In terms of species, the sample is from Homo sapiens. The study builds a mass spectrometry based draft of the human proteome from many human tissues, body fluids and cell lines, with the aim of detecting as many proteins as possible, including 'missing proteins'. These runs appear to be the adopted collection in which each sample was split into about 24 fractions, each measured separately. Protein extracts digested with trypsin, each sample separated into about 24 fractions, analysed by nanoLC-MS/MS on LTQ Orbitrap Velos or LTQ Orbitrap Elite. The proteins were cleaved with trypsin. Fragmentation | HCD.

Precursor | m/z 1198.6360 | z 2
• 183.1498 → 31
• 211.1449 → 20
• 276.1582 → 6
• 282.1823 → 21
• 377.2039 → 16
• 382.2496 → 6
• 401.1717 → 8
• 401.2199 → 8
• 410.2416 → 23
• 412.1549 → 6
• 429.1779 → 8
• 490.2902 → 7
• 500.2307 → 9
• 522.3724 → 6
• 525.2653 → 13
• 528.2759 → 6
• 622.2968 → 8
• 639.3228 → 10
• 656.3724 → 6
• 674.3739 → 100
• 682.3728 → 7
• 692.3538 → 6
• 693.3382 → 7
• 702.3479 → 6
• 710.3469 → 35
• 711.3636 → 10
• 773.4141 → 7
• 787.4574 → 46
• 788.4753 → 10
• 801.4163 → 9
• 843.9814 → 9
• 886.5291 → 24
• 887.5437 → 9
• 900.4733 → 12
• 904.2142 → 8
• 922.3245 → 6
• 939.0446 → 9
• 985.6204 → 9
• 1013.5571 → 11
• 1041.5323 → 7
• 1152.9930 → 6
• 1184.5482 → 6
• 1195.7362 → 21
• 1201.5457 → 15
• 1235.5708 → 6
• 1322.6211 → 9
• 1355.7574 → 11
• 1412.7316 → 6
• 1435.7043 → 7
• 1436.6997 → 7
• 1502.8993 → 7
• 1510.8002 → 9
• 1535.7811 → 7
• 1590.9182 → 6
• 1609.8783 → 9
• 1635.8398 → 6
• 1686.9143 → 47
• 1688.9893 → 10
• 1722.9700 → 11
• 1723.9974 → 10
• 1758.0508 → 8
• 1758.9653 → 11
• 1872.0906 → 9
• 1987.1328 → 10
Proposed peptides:
- PIAQN(deam)NAPSFC(cam)PLVVLPSLTEK, high
Mods: deamidation on N5 and carbamidomethylation on C11; Elemental formula: C108H174N26O33S; Theoretical neutral mass: 2395.2457 Da; Mass error: +4.9 ppm; Bonds covered: 13 of 21; Observed mass: 2395.257 Da; Residues whose order the peaks leave open: P1-I2, N6-A7, P8-F10, P12-V14, P17-S18, E21-K22
Peak assignments:
y2	276.1582
y3	377.2039
y4	490.2902
y6	674.3739
y7	787.4574
y8	886.5291
y11	1195.7362
y12	1355.7574
y15	1686.9143
b2	211.1449
b3	282.1823
b4	410.2416
b5	525.2653
b7	710.3469
b11	1201.5457
y6-H2O	656.3724
a2	183.1498
int(AQN(deam)N)	429.1779